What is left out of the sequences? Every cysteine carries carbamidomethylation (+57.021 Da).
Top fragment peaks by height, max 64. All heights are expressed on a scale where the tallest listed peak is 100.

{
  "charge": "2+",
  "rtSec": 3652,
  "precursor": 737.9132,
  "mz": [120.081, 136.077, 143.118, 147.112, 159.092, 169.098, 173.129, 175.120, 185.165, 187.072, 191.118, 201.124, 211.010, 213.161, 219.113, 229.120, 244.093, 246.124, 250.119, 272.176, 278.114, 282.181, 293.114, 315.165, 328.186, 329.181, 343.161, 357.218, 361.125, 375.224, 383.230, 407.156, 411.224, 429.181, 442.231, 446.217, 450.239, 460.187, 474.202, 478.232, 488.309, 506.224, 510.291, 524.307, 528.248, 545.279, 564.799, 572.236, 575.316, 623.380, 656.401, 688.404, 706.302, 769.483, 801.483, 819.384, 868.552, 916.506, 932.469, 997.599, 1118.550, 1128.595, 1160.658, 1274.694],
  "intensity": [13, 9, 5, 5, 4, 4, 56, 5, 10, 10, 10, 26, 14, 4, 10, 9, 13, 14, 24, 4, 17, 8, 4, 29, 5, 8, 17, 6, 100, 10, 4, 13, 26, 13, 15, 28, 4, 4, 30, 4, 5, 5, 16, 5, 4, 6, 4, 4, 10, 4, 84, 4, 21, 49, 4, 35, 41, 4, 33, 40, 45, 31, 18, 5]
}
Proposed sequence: SLNYEVLPAIEVK
Certainty: 99%
Modified residues: none; Elemental formula: C68H111N15O21; Intensity explained: 42%; Backbone bonds with an ion: 9 of 12; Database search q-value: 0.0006; From protein: Trigger factor (tig, Q57DK9); Protein positions: 114-126; Species: Brucella abortus; Measured neutral mass: 1473.812 Da; Specificity: one end was not made by the enzyme
Peak identities:
m/z 147.112: y1
m/z 375.224: y3
m/z 488.309: y4
m/z 656.401: y6
m/z 769.483: y7
m/z 868.552: y8
m/z 997.599: y9
m/z 1160.658: y10
m/z 1274.694: y11
m/z 201.124: b2
m/z 315.165: b3
m/z 478.232: b4
m/z 357.218: y3-H2O
m/z 173.129: a2
m/z 282.181: int. LPA
m/z 407.156: int. NYE
m/z 411.224: int. PAIE
m/z 506.224: int. NYEV
m/z 510.291: int. PAIEV
m/z 136.077: imm. Y

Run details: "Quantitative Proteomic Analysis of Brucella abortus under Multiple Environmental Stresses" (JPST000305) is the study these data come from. Sample source (organism): Brucella abortus. Recorded for this sample: strain: 104-M; material: cells. The sample was digested using trypsin. Acquisition instrument: Q Exactive.